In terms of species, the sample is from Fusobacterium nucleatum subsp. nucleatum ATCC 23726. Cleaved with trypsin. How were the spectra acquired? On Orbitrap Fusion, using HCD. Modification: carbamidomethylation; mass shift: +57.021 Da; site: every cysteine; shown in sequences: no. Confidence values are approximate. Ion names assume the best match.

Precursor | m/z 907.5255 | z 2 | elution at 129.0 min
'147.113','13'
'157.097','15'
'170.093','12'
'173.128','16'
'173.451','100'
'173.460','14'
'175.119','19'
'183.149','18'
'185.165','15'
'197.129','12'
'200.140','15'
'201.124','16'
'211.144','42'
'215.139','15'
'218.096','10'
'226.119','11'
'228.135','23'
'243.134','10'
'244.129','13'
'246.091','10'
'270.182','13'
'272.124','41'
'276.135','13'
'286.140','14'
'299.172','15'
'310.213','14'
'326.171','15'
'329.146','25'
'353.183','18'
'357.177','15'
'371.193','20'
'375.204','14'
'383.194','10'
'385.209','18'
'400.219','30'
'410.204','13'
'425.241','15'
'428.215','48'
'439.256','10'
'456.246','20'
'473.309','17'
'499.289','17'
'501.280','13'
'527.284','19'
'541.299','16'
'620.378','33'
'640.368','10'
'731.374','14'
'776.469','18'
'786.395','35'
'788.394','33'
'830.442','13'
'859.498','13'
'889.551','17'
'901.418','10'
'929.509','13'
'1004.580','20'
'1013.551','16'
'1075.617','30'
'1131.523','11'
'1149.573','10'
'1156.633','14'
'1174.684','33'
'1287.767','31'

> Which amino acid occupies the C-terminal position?
Lysine, i.e. K.

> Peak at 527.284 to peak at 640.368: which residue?
Difference 113.084, in line with leucine or isoleucine (L/I) (residue mass 113.084).

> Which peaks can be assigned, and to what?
{"147.113": "y1 +K", "473.309": "y4 +QVV", "620.378": "y5 +F", "776.469": "y7 +GV", "889.551": "y8 +L", "1004.580": "y9 +D", "1075.617": "y10 +A", "1174.684": "y11 +V", "1287.767": "y12 +I", "157.097": "b2 +VG", "371.193": "b4 +VD", "428.215": "b5 +G", "527.284": "b6 +V", "640.368": "b7 +I", "353.183": "b4-H2O", "410.204": "b5-H2O", "400.219": "a5", "499.289": "a6", "270.182": "int. GVI", "272.124": "int. GVD", "286.140": "int. VAD", "329.146": "int. GVDG", "357.177": "int. ADLG", "375.204": "int. VFQ", "385.209": "int. DGVI"}

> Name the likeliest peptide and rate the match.
1. VGVDGVIVADLGVFQVVK (98%)

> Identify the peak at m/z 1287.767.
m/z: 1287.767 | Ion: y12 | Description: the last 12 residues (IVADLGVFQVVK), charge 1+